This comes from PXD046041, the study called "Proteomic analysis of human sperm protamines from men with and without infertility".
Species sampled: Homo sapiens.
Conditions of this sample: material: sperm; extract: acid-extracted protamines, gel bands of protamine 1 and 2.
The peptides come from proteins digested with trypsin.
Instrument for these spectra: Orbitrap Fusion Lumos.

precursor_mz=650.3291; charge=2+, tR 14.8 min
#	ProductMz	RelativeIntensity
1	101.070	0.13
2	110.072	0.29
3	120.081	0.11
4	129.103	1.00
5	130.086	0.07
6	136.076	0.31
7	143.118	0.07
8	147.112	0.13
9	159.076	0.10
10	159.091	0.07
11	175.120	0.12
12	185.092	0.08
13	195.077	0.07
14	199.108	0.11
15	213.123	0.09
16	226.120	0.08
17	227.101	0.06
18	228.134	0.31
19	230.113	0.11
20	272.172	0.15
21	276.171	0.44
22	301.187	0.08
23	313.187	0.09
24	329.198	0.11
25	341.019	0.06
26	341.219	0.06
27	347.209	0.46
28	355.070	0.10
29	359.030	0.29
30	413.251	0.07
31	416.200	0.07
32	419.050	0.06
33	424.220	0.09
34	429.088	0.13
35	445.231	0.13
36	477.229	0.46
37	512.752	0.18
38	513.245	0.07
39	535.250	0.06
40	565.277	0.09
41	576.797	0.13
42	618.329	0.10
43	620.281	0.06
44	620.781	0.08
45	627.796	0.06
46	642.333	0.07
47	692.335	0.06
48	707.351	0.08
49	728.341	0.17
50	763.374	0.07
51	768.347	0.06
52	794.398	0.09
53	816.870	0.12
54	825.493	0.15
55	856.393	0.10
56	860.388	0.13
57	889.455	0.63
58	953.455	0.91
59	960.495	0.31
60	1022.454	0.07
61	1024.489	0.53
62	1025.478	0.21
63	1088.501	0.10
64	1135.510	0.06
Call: FKAPQYTM[+15.9949]AAR
Est. probability: 99%
Modifications: oxidation on M8
Theoretical neutral mass: 1298.6441 Da
Bond coverage: 7 of 10
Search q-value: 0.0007
Observed mass: 1298.644 Da
Stretches of unproven order: T7-A10
Peak annotations: imm Q at 101.070, imm F at 120.081, imm Y at 136.076, y1 at 175.120, b2 at 276.171, b3-H2O at 329.198, b3 at 347.209, y8-CH4SO++ at 445.231, y8++ at 477.229, y9++ at 512.752, y5 at 565.277, y10++ at 576.797, prec-CH4SO++ at 618.329, y6 at 728.341, y7 at 856.393, y8-CH4SO at 889.455, y8 at 953.455, y9-CH4SO at 960.495, y9 at 1024.489